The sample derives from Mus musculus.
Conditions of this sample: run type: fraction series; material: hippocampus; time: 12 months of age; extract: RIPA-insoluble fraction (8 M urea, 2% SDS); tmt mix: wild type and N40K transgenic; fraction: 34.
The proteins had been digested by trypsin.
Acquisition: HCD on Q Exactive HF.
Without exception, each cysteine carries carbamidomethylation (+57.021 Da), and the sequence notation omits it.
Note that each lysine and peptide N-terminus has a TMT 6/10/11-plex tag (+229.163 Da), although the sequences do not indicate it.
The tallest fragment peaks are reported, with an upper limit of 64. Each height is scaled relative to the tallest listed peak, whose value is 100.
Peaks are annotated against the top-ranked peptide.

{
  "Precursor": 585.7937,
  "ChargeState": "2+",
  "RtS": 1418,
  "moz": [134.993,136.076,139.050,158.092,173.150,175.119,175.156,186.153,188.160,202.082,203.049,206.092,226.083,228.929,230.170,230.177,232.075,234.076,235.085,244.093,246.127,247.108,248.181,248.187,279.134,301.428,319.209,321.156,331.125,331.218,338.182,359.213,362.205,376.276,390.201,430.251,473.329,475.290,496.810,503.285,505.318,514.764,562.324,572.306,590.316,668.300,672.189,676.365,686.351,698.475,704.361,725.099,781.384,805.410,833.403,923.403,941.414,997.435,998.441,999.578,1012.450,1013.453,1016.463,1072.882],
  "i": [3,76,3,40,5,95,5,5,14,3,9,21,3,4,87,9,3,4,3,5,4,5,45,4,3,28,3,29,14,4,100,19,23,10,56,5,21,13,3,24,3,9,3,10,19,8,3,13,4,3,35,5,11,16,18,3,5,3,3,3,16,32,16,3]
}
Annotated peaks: y1 +R at 175.119 | y2 +Y at 338.182 | y5 +SNE at 668.300 | y6 +I at 781.384 | b1 +C at 390.201 | b2 +I at 503.285 | b3 +S at 590.316 | b4 +N at 704.361 | b5 +E at 833.403 | y1-NH3 at 158.092 | y2-NH3 at 321.156 | b3-H2O at 572.306 | b4-H2O at 686.351 | a1 at 362.205 | a2 at 475.290 | a3 at 562.324 | a4 at 676.365 | a5 at 805.410 | int. SN at 202.082 | int. NE-H2O at 226.083 | int. NE at 244.093 | int. SNE at 331.125 | Imm-Y at 136.076 | tag ion at 230.170
Likeliest peptide: CISNEYR
Reliability: very strong, 99%
Modifications: only the fixed ones; Calculated mass: 1169.5702 Da; Cleavages seen: 6 of 6; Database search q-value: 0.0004; From protein: Adhesion G protein-coupled receptor B3 (Adgrb3, Q80ZF8); Taxon: Mus musculus; Observed mass: 1169.573 Da